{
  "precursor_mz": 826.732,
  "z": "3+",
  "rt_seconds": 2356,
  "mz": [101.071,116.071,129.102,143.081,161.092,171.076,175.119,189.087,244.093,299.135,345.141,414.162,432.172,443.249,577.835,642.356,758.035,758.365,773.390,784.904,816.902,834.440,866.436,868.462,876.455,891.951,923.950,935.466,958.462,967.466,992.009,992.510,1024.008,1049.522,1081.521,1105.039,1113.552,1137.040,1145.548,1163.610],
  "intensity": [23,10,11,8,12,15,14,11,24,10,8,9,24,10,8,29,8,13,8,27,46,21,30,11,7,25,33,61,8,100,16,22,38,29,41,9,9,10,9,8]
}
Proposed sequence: STQDLSDVSM[Oxidation]DEVGIPLRNTER, secure
Mods: oxidation on M10
Formula: C100H168N30O41S
Monoisotopic mass: 2477.1704 Da
Bond coverage: 12 of 21
Protein: Sorbin and SH3 domain-containing protein 1 (SORBS1, Q9BX66)
Species: Homo sapiens
Residues the ladder does not order: S1-T2, M10-D11, V13-I15, P16-E21
Identified fragments: 967.466 is y17(2+), 935.466 is y17-64(2+), 816.902 is y14(2+), 1081.521 is y19(2+), 1024.008 is y18(2+), 923.950 is y16(2+), 866.436 is y15(2+), 1049.522 is y19-64(2+), 642.356 is y11(2+), 784.904 is y14-64(2+), 891.951 is y16-64(2+), 432.172 is b4, 244.093 is internal QD, 101.071 is Q immonium, 992.510 is y18-64(2+) M+1, 834.440 is y15-64(2+), 992.009 is y18-64(2+), 171.076 is b2-18, 175.119 is y1, 161.092 is a2, 189.087 is b2, 868.462 is y7-17, 299.135 is b3-18, 1137.040 is y20-17(2+), 443.249 is y7(2+), 1145.548 is y20(2+), 414.162 is b4-18, 1113.552 is y20-64(2+), 577.835 is y10(2+), 773.390 is y13(2+), 345.141 is internal TQD, 958.462 is y17-18(2+)

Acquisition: Sample species: Homo sapiens. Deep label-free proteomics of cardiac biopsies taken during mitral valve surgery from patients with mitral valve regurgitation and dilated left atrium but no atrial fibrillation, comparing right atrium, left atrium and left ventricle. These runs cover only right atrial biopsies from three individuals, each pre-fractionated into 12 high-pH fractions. Recorded for this sample: material: right atrium biopsy; clinical group: mitral valve regurgitation; fraction: 6. The proteins were cleaved with trypsin. Measured on Q Exactive (HCD).